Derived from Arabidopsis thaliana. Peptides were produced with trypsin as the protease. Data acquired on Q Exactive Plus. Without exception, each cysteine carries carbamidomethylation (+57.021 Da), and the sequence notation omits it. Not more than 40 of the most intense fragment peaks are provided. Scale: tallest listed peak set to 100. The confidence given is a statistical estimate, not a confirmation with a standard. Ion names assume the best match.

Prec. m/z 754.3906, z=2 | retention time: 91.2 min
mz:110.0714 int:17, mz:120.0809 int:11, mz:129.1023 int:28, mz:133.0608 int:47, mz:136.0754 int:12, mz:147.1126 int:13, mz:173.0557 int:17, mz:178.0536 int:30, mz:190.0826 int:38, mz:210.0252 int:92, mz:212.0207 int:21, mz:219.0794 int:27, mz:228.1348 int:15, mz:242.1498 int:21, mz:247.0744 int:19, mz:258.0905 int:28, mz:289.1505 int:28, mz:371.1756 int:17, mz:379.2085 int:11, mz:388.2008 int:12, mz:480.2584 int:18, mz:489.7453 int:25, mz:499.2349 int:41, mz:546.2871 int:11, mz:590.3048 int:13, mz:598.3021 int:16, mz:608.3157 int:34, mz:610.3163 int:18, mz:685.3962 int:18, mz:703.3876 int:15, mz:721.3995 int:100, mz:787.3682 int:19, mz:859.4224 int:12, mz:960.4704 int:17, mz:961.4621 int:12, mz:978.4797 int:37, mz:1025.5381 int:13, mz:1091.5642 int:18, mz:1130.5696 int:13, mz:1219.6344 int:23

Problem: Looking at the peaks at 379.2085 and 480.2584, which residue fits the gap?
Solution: The gap is 101.0499, which matches threonine (T), residue mass 101.0477.

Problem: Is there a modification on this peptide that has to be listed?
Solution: No.

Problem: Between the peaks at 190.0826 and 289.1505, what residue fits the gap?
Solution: The observed gap, 99.0679, agrees with the residue mass of valine (V), 99.0684.

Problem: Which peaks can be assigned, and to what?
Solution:
133.0608: y1
190.0826: y2
289.1505: y3
242.1498: b2
379.2085: b3
480.2584: b4
608.3157: b5
721.3995: b6
978.4797: b8
489.7453: b8^2
1091.5642: b9
546.2871: b9^2
1219.6344: b10
610.3163: b10^2
173.0557: y2-NH3
590.3048: b5-H2O
703.3876: b6-H2O
960.4704: b8-H2O
961.4621: b8-NH3
228.1348: internal QV
258.0905: internal PC
371.1756: internal LPC
499.2349: internal QLPC
598.3021: internal PCLQV
110.0714: immonium H

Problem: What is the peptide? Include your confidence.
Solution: IQHTQLPCLQVGN - 0.99

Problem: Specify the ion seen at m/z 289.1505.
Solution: m/z: 289.1505 | Ion: y3 | Description: the last 3 residues (VGN), charge 1+

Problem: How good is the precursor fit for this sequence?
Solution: Calculated m/z 754.3879 implies an error of +3.5 ppm.

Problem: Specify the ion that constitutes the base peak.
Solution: Peak m/z 721.3995 -> b6: the first 6 residues (IQHTQL), charge 1+.